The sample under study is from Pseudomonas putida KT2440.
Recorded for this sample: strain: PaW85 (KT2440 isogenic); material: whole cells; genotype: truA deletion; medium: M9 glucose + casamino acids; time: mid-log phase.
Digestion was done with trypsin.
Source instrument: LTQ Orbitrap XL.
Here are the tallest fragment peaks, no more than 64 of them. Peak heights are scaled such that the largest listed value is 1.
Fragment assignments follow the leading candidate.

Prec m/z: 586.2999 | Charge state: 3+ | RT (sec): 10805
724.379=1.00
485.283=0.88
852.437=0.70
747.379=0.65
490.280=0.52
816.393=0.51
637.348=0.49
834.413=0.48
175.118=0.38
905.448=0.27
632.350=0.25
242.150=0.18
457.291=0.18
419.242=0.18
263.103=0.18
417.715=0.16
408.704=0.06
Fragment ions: 175.118 = y1 +R, 419.242 = y3 +MI, 490.280 = y4 +A, 637.348 = y5 +F, 724.379 = y6 +S, 852.437 = y7 +Q, 485.283 = b5, 632.350 = b6 +F, 747.379 = b7 +D, 834.413 = b8 +S, 905.448 = b9 +A, 816.393 = b8-H2O, 408.704 = b8-H2O^2+, 457.291 = a5, 263.103 = int(FD)
Interpretation: RGASIFDSAQSFAMIR (0.99)
Monoisotopic mass: 1755.8726 Da
Mass error: +3.0 ppm
Cleavages seen: 10 of 15
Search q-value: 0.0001
Protein match: 3-oxoadipate CoA-transferase (atoB, Q88I78)
Location: 78-93
Neutral mass: 1755.878 Da
Order not shown by the fragments: R1-I5, M14-I15